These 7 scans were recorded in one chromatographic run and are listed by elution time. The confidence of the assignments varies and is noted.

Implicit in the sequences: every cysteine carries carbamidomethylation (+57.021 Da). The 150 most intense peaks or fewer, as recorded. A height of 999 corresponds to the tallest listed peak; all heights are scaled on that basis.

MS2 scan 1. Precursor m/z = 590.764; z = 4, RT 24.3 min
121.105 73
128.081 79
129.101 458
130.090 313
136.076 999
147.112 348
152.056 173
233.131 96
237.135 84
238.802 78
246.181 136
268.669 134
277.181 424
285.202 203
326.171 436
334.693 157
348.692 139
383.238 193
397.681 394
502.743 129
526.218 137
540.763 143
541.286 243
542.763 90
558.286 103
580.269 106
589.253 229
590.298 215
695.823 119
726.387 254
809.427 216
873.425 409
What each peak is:
y1: 147.112
y2: 246.181
y3: 383.238
y6: 726.387
y7: 873.425
b2: 285.202
b6++: 397.681
y1-H2O: 129.101
y7-CH4SO: 809.427
b6-H3PO4++: 348.692
HV internal: 237.135
immonium Y: 136.076
Possible peptides:
  RKS(ph)QVN(deam)GEAGSYEM(ox)TNQHVK | 85%

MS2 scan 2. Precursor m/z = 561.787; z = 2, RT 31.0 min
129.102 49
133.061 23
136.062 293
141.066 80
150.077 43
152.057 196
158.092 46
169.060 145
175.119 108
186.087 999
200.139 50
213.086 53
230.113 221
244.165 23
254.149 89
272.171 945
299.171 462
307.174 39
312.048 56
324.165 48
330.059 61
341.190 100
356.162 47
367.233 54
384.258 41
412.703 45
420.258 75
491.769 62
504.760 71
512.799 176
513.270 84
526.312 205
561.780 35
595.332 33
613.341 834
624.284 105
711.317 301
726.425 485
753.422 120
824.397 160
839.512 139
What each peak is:
y1: 175.119
y2: 272.171
y5: 624.284
y6: 711.317
y6++: 356.162
y7: 824.397
y7++: 412.703
b2: 186.087
b3: 299.171
y3-H3PO4: 341.190
y5-H3PO4: 526.312
y6-H3PO4: 613.341
y6-H3PO4++: 307.174
y7-H3PO4: 726.425
y8-H3PO4: 839.512
y8-H3PO4++: 420.258
b2-NH3: 169.060
b8-H3PO4: 753.422
a2: 158.092
p-H3PO4++: 512.799
Possible peptides:
  ANLLSGKS(ph)PR | 99%

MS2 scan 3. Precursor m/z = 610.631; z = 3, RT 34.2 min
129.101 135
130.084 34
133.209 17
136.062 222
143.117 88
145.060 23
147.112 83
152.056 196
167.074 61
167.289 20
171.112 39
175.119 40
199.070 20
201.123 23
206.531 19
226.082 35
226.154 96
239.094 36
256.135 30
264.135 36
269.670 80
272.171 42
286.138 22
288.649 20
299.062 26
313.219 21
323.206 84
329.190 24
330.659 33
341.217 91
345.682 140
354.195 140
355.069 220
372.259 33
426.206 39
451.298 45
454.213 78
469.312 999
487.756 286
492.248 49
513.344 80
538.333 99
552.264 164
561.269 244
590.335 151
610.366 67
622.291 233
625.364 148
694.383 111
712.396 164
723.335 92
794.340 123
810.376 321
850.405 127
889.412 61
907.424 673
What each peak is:
y1: 147.112
y3: 372.259
y4: 469.312
y6: 723.335
y7: 810.376
b2: 171.112
b6: 622.291
b8: 850.405
b9: 907.424
b9++: 454.213
y1-H2O: 129.101
y1-NH3: 130.084
y4-H2O: 451.298
y5-H3PO4: 538.333
y5-H3PO4++: 269.670
y6-H3PO4: 625.364
y7-H3PO4: 712.396
b9-H2O: 889.412
a2: 143.117
LS internal: 201.123
PK internal: 226.154
LDG internal: 286.138
PPK internal: 323.206
Possible peptides:
  LGEHGQLDGLSSS(ph)PPKK | 99%

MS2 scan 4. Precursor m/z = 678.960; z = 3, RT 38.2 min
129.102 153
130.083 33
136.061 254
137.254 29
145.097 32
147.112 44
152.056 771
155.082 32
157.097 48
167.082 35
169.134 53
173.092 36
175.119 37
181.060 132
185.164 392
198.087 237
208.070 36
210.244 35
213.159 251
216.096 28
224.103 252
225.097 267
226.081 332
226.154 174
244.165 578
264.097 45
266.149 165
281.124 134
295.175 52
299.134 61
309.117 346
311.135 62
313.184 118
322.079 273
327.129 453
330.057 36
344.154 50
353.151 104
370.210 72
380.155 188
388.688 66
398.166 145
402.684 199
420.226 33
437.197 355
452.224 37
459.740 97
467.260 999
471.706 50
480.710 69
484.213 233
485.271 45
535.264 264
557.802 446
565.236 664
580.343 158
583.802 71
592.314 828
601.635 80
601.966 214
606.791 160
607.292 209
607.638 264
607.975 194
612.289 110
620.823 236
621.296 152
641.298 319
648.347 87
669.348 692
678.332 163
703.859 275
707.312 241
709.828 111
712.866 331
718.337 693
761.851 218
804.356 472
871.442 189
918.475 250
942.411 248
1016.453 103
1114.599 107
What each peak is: -
Possible peptides: unassigned

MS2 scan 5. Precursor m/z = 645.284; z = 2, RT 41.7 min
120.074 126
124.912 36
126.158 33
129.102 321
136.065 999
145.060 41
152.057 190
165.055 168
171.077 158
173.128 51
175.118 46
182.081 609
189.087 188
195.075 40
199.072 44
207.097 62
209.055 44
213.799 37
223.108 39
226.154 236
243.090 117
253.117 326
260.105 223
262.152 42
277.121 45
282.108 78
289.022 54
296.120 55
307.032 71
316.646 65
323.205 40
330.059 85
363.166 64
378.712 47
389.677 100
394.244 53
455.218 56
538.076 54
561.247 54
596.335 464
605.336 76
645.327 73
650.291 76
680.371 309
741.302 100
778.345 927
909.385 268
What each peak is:
y1: 182.081
y2: 253.117
b2: 226.154
b6: 650.291
b7: 778.345
b7++: 389.677
b8: 909.385
y3-H2O: 363.166
b4-H3PO4: 394.244
b5-H2O: 561.247
b6-H2O++: 316.646
b7-H3PO4: 680.371
QM internal: 260.105
Possible peptides:
  KPS(ph)VSAQMQAY | 80%
  KPSVS(ph)AQMQAY | 20%
The doubt is over which residue is modified.

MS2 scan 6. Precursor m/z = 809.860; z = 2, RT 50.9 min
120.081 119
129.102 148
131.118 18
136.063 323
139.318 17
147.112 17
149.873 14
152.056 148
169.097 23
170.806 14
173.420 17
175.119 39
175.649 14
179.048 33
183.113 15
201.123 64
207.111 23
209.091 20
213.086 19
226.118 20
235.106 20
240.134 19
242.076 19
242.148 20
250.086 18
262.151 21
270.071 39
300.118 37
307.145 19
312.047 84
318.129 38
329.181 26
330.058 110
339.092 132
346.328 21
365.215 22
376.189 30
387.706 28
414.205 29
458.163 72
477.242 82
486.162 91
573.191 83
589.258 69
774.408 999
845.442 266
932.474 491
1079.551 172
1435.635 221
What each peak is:
y1: 175.119
y2: 262.151
y3: 376.189
y4: 477.242
y7: 774.408
y7++: 387.706
y8: 845.442
y9: 932.474
y10: 1079.551
b2: 201.123
b2-H2O: 183.113
b6-H3PO4: 589.258
AP internal: 169.097
FS-CO internal: 207.111
FS internal: 235.106
LTN internal: 329.181
immonium F: 120.081
Possible peptides:
  LSN(deam)GS(ph)FSAPSLTNSR | 90%

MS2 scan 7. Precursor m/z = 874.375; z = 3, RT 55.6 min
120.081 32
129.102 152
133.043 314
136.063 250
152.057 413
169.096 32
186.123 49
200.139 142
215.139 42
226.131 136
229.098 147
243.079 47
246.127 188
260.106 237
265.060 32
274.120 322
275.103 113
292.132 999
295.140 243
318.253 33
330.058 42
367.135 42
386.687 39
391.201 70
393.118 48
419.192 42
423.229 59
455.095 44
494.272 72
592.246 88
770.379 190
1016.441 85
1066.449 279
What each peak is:
y2: 292.132
y3: 391.201
b2: 200.139
b3: 367.135
b5: 592.246
y2-H2O: 274.120
b5-H3PO4: 494.272
S(ph)PQ internal: 393.118
immonium F: 120.081
immonium C(cam): 133.043
Possible peptides:
  AKS(ph)PQPPVEEEDEHFDDTVVCL | 90%

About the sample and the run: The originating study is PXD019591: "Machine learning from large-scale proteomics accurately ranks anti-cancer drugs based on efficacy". The sample analysed here came from Homo sapiens. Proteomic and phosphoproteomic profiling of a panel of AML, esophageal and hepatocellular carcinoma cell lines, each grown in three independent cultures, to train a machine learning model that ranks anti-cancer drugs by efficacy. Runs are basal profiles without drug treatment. The sample: material: cancer cell line. The peptides result from digestion with trypsin. Instrument | Q Exactive Plus.